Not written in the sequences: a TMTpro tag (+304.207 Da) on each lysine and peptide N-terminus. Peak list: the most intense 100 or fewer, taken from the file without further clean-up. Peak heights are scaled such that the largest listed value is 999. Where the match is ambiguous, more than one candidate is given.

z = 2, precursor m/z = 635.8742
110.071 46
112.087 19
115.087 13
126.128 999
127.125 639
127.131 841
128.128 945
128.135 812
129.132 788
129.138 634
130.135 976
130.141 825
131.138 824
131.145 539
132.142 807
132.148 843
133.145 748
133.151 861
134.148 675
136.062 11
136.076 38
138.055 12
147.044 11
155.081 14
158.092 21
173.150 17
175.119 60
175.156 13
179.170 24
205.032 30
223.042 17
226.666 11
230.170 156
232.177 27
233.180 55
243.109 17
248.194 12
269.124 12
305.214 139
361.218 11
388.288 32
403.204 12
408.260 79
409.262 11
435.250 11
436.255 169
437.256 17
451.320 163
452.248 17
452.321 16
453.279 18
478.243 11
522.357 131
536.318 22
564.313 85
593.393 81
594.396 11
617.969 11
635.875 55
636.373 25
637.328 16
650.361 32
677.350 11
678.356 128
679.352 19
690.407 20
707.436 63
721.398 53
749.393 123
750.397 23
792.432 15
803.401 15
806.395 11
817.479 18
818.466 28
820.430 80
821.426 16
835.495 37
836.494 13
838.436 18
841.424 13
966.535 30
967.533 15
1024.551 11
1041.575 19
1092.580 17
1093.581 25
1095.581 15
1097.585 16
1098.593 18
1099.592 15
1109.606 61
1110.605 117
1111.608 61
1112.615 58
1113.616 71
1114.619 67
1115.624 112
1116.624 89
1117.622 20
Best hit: MGAAQGK (0.40)
Neutral mass: 1269.734 Da
Fragment matches:
  126.13 reporter ion
  127.13 reporter ion
  127.13 reporter ion
  128.13 reporter ion
  128.14 reporter ion
  129.13 reporter ion
  129.14 reporter ion
  130.14 reporter ion
  130.14 reporter ion
  131.14 reporter ion
  131.15 reporter ion
  132.14 reporter ion
  132.15 reporter ion
  133.15 reporter ion
  133.15 reporter ion
  134.15 reporter ion
  305.21 intact tag
  408.26 a1+
  409.26 a1+ isotope
  436.26 b1+
  437.26 b1+ isotope
  451.32 y1+
  452.32 y1+ isotope
  536.32 a3+
  564.31 b3+
  635.88 precursor++
  636.37 precursor++ isotope
  690.41 y4-NH3+
  707.44 y4+
  792.43 a6+
  803.40 b6-NH3+
  818.47 y6-NH3+
  820.43 b6+
  821.43 b6+ isotope
  835.50 y6+
  836.49 y6+ isotope

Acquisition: Sampled organism(s): Homo sapiens. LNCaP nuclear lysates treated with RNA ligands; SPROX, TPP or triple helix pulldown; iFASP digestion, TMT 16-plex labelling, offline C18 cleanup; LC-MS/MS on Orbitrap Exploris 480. The sample: strain: LNCaP; material: nuclear lysate. The proteins had been digested by trypsin. The peptide ions were fragmented by HCD; the mass spectrometer was Orbitrap Exploris 480.